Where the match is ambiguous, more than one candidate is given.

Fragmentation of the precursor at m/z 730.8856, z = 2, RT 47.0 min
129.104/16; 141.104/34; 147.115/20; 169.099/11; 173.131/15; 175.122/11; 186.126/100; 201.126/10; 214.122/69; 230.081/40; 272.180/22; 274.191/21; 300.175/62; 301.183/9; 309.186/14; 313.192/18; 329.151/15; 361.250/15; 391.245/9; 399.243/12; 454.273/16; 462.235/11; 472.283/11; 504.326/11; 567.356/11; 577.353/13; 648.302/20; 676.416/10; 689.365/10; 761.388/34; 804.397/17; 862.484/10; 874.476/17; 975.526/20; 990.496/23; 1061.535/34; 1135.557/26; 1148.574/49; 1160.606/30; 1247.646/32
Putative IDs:
1) NVVGDNGEVSVLMK - 0.90
Elemental formula: C61H105N17O22S
Precursor mass error: +15.4 ppm
Matched intensity: 36%
Neutral mass: 1459.757 Da
Residues whose order the peaks leave open: N1-V2, G4-N6, G7-E8, V9-V11, L12-M13
Marked peaks:
129.104/16 (y1-H2O+); 141.104/34 (?); 147.115/20 (y1+); 169.099/11 (?); 173.131/15 (?); 175.122/11 (?); 186.126/100 (a2+); 201.126/10 (?); 214.122/69 (b2+); 230.081/40 (?); 272.180/22 (?); 274.191/21 (?); 300.175/62 (?); 301.183/9 (?); 309.186/14 (?); 313.192/18 (b3+); 329.151/15 (?); 361.250/15 (?); 391.245/9 (y3+); 399.243/12 (?); 454.273/16 (?); 462.235/11 (?); 472.283/11 (?); 504.326/11 (?); 567.356/11 (?); 577.353/13 (?); 648.302/20 (?); 676.416/10 (y6+); 689.365/10 (?); 761.388/34 (?); 804.397/17 (?); 862.484/10 (y8+); 874.476/17 (?); 975.526/20 (?); 990.496/23 (?); 1061.535/34 (?); 1135.557/26 (?); 1148.574/49 (y11+); 1160.606/30 (?); 1247.646/32 (y12+)
Likely co-fragmented peptide: LWVASVDTQADVR, charge 2, m/z 730.39; its peaks: y1+ 175.122, y2+ 274.191, b2+ 300.175, b3+ 399.243, y6+ 689.365, y7+ 804.397, y9+ 990.496, y10+ 1061.535, y11+ 1160.606

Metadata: Sample details: material: bacterial cells; medium: meat simulation medium; time: exponential growth phase. The sample was digested using trypsin. How were the spectra acquired? On Q Exactive HF-X, using HCD.